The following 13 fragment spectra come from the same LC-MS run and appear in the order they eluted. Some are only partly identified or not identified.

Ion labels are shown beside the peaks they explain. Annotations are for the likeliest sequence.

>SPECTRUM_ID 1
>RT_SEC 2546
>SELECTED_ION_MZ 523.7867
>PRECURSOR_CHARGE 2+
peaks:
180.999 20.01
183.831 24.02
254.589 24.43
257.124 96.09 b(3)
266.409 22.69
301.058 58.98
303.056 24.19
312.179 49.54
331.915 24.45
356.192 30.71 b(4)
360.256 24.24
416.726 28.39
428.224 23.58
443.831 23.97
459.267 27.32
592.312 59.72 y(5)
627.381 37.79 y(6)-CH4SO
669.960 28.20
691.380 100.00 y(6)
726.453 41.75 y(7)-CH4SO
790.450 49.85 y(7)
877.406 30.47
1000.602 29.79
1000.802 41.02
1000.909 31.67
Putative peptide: AGQVVAM(ox)QVK
Confidence: high
Modifications: oxidation on M7 | Calculated mass: 1045.5590 Da | Mass error: -0.2 ppm | Explained intensity: 44% | Bond coverage: 3 of 9 | Precursor neutral mass: 1045.559 Da

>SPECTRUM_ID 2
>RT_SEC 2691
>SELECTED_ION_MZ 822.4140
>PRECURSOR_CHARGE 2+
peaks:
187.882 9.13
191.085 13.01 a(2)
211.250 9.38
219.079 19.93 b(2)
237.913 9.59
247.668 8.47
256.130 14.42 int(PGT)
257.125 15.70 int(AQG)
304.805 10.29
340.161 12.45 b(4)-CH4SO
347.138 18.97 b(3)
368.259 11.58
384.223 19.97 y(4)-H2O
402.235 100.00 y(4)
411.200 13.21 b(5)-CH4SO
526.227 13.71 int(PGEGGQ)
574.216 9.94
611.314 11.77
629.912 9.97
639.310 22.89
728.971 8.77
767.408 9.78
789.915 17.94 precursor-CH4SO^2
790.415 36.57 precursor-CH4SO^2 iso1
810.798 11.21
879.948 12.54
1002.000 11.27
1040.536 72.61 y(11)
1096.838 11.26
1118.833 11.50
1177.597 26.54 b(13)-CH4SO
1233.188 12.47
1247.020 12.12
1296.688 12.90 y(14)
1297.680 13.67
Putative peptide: M(ox)AQGAKPGEGGQLPGTK with an M+1 precursor
Confidence: moderate
Precursor neutral mass: 1642.813 Da (M+1 peak)

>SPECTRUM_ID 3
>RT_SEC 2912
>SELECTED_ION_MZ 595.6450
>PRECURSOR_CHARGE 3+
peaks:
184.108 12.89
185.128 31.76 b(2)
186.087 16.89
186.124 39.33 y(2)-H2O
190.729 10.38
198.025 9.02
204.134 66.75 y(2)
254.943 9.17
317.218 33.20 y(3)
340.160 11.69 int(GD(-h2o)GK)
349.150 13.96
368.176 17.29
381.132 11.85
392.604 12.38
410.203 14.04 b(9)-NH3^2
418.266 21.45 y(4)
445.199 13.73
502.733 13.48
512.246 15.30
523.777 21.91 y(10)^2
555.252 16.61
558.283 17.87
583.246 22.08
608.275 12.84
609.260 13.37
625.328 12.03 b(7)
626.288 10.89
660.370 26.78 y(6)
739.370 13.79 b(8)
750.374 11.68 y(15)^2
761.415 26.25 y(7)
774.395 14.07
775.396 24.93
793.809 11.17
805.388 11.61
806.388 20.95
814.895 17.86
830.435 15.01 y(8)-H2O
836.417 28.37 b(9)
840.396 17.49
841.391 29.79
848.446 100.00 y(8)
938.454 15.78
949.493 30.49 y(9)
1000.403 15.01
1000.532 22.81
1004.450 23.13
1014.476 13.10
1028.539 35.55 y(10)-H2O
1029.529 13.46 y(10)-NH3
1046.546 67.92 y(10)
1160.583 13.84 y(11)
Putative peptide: LATGD(-h2o)GKNPTSTNQTLGK
Confidence: moderate
Precursor neutral mass: 1783.913 Da

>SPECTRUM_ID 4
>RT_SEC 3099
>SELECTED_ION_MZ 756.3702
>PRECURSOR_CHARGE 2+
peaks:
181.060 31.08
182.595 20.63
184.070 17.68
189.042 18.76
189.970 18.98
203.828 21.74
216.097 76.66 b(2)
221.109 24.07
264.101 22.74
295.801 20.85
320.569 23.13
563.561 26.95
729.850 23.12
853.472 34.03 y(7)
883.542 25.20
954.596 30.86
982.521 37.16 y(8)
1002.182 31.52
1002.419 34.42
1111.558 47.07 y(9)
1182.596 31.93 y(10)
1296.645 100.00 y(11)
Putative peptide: SQNAEESYQSLKK
Confidence: high
Modifications: none | Calculated mass: 1510.7264 Da | Mass error: -0.3 ppm | Explained intensity: 45% | Bond coverage: 5 of 12 | Precursor neutral mass: 1510.726 Da

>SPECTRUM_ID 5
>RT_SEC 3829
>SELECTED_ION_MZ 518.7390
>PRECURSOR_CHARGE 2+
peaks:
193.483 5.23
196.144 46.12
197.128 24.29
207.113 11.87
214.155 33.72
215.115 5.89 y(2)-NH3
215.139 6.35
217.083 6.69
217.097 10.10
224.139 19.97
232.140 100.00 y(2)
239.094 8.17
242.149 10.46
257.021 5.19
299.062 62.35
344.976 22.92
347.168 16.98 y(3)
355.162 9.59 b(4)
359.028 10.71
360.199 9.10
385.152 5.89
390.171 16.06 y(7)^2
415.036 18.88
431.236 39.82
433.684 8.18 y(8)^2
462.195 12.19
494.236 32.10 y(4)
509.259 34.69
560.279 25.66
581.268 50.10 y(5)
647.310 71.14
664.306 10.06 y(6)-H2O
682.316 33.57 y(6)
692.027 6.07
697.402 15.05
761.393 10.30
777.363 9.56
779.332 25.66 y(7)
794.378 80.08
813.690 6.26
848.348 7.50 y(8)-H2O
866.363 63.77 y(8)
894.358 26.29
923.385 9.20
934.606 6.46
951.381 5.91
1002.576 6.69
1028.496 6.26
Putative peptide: GLSD(-h2o)TSFDGR
Confidence: high
Modifications: dehydration on D4 | Calculated mass: 1035.4621 Da | Mass error: +1.3 ppm | Explained intensity: 35% | Bond coverage: 7 of 9 | Precursor neutral mass: 1035.463 Da

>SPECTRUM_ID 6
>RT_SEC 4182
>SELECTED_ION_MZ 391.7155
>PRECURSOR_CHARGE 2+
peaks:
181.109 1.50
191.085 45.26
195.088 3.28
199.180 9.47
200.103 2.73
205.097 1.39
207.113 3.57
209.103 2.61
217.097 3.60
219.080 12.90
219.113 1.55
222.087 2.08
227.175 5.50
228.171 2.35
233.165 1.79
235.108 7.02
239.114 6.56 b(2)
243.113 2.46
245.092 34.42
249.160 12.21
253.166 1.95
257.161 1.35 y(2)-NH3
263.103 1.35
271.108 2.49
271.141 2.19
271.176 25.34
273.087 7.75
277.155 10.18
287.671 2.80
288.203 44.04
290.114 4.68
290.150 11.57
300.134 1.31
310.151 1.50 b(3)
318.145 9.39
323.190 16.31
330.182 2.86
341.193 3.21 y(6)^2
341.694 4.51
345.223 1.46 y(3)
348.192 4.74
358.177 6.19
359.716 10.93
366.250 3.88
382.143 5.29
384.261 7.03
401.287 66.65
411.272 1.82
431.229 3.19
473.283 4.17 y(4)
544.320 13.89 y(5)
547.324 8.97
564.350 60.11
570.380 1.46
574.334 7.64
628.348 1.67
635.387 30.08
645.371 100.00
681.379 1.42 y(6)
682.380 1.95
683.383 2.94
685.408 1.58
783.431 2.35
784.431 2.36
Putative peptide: THAQAVR
Confidence: low
Precursor neutral mass: 781.416 Da

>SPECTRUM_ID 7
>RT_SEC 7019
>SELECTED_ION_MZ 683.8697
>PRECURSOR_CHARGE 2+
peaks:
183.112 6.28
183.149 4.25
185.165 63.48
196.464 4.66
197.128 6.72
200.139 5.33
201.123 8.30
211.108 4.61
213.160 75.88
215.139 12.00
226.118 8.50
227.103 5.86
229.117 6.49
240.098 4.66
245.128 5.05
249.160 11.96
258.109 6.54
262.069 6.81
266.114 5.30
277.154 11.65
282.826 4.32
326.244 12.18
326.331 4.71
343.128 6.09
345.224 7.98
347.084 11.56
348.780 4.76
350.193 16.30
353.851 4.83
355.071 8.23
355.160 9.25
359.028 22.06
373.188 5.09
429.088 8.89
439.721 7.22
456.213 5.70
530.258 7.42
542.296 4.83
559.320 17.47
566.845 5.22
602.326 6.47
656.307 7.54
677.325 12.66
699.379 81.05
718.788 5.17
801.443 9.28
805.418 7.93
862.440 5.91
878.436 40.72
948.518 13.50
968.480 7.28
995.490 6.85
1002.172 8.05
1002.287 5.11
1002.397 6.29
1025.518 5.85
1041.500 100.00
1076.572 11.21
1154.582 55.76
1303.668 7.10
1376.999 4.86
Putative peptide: unassigned
Precursor neutral mass: 1365.725 Da

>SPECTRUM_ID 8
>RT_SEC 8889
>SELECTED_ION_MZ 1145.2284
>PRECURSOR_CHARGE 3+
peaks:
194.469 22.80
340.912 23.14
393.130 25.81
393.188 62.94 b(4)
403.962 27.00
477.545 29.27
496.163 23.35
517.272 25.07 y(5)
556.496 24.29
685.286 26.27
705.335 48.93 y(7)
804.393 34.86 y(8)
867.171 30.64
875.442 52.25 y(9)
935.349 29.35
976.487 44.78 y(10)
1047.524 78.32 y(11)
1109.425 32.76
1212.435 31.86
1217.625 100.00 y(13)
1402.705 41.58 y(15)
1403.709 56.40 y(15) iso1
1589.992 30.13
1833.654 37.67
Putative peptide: TPGHPEYGHTPGVETTTGPLGQGIATAVGMAAAER with an M+2 precursor
Confidence: high
Modifications: none | Calculated mass: 3430.6576 Da | Explained intensity: 58% | Bond coverage: 9 of 34 | Precursor neutral mass: 3432.663 Da (M+2 peak)

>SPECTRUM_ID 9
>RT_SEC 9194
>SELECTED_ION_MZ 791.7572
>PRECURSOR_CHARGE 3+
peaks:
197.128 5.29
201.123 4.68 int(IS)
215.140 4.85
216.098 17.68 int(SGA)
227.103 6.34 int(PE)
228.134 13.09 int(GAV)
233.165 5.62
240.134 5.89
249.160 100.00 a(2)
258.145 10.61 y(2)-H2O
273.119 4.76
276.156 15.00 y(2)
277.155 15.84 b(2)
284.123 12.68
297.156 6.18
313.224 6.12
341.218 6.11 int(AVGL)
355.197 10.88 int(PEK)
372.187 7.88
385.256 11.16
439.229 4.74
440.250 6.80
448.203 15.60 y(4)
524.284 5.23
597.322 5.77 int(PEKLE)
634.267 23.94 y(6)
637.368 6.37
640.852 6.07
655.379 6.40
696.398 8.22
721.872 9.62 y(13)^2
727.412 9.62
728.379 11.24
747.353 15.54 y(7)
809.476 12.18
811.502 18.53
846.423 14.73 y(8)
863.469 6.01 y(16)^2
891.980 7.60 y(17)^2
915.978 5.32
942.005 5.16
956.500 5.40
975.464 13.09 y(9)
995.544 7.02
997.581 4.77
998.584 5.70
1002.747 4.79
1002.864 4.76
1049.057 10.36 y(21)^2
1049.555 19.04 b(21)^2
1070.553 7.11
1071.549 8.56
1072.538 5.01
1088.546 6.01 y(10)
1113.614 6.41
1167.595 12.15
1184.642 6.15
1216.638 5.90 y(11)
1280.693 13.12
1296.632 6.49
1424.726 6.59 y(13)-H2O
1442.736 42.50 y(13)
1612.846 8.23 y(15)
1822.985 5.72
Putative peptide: YISGAVGLGLPEKLEVLGEGDEK
Confidence: very high
Modifications: none | Calculated mass: 2372.2475 Da | Mass error: +1.0 ppm | Explained intensity: 60% | Bond coverage: 13 of 22 | Precursor neutral mass: 2372.250 Da

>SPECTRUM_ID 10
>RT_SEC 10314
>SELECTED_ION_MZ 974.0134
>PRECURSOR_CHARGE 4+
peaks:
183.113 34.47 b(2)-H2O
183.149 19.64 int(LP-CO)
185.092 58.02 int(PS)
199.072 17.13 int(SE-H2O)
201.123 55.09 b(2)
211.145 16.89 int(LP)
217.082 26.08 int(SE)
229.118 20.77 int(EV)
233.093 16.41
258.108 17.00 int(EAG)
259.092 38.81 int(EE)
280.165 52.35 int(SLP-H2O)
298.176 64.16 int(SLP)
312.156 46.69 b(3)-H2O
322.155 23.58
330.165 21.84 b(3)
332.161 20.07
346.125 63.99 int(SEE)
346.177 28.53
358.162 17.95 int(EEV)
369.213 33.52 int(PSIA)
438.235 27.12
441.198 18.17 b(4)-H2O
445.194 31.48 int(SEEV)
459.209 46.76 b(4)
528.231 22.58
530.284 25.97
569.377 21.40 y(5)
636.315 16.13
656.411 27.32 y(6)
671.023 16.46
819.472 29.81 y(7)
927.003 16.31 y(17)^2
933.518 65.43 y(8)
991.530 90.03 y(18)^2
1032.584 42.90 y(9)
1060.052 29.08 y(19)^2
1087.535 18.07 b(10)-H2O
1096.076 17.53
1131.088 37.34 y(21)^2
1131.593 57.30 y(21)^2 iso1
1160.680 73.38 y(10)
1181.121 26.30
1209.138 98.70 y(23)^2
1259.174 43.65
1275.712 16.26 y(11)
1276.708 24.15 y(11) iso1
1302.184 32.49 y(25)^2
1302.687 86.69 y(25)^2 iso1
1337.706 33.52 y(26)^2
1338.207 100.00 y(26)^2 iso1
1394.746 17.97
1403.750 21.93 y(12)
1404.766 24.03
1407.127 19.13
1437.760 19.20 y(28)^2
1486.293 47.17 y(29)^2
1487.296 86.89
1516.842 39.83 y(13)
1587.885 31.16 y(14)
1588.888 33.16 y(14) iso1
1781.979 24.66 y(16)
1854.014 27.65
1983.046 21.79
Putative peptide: LSEEVYSLPSIASVGVAAHEAGHALQDKVNYSPLAIR with an M+1 precursor
Confidence: very high
Modifications: none | Calculated mass: 3891.0167 Da | Explained intensity: 79% | Bond coverage: 23 of 36 | Precursor neutral mass: 3892.024 Da (M+1 peak)

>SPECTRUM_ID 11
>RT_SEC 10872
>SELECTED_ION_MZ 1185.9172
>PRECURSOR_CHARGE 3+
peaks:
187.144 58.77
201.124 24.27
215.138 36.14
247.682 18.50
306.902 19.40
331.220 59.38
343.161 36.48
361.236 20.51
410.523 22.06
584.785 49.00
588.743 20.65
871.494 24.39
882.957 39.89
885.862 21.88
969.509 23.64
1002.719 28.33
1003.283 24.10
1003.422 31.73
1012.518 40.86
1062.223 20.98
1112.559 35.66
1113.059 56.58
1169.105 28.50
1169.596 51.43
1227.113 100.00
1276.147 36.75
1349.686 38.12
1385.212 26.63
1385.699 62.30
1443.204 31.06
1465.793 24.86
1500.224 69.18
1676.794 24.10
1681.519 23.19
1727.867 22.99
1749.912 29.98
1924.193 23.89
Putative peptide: unassigned
Precursor neutral mass: 3554.730 Da

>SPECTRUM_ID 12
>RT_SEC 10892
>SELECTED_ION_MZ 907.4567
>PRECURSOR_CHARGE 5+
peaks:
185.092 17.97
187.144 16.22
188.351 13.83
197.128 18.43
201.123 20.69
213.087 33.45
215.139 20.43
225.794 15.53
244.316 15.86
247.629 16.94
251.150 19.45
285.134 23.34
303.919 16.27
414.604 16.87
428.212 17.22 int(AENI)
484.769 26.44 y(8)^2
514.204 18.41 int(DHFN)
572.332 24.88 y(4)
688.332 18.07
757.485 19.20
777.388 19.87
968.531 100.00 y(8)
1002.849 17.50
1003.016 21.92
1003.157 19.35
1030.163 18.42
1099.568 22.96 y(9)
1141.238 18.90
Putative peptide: AVETPDDKTLVLHFN(deam)KPM(ox)AENIVLDHFNDLMPVAEHLFR
Confidence: very low
Close rivals: AVETPDDKTLVLHFNKPM(ox)AEN(deam)IVLDHFNDLMPVAEHLFR [very low]; AVETPDDKTLVLHFNKPM(ox)AENIVLDHFN(deam)DLMPVAEHLFR [very low]
Precursor neutral mass: 4532.247 Da

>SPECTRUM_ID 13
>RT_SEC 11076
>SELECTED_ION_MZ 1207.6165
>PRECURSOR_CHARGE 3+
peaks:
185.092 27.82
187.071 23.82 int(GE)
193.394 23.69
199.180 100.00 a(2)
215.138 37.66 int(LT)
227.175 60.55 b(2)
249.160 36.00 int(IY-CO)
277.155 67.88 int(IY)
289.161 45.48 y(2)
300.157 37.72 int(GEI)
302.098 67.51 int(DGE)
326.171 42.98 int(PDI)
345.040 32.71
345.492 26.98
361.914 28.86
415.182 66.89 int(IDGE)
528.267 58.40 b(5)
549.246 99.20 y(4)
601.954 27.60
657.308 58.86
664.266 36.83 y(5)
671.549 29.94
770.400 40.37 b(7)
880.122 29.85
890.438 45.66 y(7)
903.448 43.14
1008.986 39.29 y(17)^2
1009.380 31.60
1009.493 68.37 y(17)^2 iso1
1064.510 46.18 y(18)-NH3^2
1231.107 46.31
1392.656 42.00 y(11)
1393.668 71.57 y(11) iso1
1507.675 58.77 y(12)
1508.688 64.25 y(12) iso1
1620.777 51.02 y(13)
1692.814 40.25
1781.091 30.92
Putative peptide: LIDGEIEIYILTTQPDIAIDMNKEIIDMENR with an M+2 precursor
Confidence: high
Modifications: none | Calculated mass: 3617.8209 Da | Explained intensity: 73% | Bond coverage: 11 of 30 | Precursor neutral mass: 3619.828 Da (M+2 peak)

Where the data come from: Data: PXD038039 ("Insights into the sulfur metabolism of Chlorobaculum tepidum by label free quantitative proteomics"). Biological source: Chlorobaculum tepidum TLS. Recorded for this sample: material: whole cell lysate; time: 40 hours post incubation. Protein digestion was performed with trypsin. Method used for fragmentation: HCD.